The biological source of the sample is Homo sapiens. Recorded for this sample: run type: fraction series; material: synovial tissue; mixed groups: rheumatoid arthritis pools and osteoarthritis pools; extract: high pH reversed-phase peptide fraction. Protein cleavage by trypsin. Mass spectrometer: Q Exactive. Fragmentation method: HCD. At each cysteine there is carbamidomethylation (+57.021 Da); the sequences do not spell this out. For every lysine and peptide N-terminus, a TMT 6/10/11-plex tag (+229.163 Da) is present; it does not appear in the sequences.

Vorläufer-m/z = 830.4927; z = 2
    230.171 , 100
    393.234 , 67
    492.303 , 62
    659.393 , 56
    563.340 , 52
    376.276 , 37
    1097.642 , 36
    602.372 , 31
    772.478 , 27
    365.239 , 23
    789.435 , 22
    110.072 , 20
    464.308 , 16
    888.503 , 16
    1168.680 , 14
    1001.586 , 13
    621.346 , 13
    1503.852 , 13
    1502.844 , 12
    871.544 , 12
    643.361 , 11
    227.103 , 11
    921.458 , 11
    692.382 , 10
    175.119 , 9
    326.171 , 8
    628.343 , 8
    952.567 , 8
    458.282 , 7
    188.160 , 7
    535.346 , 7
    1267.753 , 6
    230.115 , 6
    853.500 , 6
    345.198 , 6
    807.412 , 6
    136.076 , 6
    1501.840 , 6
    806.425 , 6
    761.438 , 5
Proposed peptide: YVAPEVLGPEK [0.99]
Modified residues: only the fixed ones
Mass error: +3.6 ppm
Share of listed intensity explained: 79%
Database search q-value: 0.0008
Observed mass: 1658.971 Da
Termini: one end was not made by the enzyme
Explained peaks:
- 376.276: y1
- 602.372: y3
- 659.393: y4
- 772.478: y5
- 871.544: y6
- 1097.642: y8
- 1168.680: y9
- 1267.753: y10
- 393.234: b1
- 492.303: b2
- 563.340: b3
- 789.435: b5
- 888.503: b6
- 1001.586: b7
- 365.239: a1
- 464.308: a2
- 535.346: a3
- 761.438: a5
- 227.103: int. PE
- 326.171: int. PEV
- 136.076: Y immonium
- 230.171: tag ion